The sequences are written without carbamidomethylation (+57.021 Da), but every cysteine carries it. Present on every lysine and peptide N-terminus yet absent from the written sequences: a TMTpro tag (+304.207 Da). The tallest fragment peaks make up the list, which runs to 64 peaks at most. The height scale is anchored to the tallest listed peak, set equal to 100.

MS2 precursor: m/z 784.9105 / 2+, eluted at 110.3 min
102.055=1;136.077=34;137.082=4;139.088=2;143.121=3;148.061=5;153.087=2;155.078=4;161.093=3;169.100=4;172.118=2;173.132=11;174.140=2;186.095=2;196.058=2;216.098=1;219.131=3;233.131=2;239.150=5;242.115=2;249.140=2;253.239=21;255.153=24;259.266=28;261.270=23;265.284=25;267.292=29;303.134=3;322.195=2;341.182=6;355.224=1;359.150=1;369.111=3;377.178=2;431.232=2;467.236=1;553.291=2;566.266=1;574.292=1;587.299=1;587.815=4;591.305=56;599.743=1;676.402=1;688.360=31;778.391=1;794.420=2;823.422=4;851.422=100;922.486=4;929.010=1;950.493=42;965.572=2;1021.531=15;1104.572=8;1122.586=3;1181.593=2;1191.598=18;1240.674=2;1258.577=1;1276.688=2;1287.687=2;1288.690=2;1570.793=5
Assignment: NGDPYVATSIVE (99%)
PTMs: only the fixed ones
Theoretical neutral mass: 1567.8054 Da
Mass error: +0.6 ppm
From protein: Peroxidasin (Pxdn, G3HBI1)
Taxon: Cricetulus griseus
Specificity: one end was not made by the enzyme
Marked peaks:
148.061  y1
591.305  b3
688.360  b4
851.422  b5
950.493  b6
1021.531  b7
1122.586  b8
1104.572  b8-H2O
1191.598  b9-H2O
431.232  internal PYVA
102.055  imm. E
136.077  imm. Y
137.082  imm. Y isotope

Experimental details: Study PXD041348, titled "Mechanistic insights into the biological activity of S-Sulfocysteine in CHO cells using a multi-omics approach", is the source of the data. The material is from Cricetulus griseus. Sample conditions: run type: fraction series; strain: CHO-K1 GS; material: cells; extract: tryptic peptides, high pH reversed-phase fraction; fraction: fraction 1. Protease for the digest: trypsin. MS/MS acquired on timsTOF Pro.